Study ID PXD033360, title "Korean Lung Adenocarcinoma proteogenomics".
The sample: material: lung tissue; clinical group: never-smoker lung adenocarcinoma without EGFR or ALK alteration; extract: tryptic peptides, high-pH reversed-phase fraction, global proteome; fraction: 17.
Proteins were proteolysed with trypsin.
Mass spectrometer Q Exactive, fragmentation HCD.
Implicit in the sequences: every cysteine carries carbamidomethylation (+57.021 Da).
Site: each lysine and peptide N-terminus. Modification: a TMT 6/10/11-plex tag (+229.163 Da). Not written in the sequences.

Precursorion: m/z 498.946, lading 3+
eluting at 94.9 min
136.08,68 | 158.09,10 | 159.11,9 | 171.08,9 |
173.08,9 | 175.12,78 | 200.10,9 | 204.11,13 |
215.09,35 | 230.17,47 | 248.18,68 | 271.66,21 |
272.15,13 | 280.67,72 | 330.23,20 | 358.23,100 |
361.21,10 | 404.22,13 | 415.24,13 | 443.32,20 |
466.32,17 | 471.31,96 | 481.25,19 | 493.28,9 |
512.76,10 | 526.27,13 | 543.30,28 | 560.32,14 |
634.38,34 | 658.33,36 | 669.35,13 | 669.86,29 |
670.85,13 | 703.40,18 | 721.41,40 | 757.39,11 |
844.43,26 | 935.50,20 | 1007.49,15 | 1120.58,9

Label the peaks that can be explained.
{"175.12": "y1", "560.32": "y4", "280.67": "y4^2+", "512.76": "y8^2+", "358.23": "b1", "471.31": "b2", "634.38": "b3", "721.41": "b4", "935.50": "b6", "158.09": "y1-NH3", "415.24": "y3-NH3", "543.30": "y4-NH3", "271.66": "y4-H2O^2+", "272.15": "y4-NH3^2+", "658.33": "y5-NH3", "757.39": "y6-NH3", "844.43": "y7-NH3", "1007.49": "y8-NH3", "1120.58": "y9-NH3", "703.40": "b4-H2O", "330.23": "a1", "443.32": "a2", "136.08": "imm(Y)", "230.17": "tag ion"}

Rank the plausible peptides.
QIYSVDQTRR
Match probability: 99%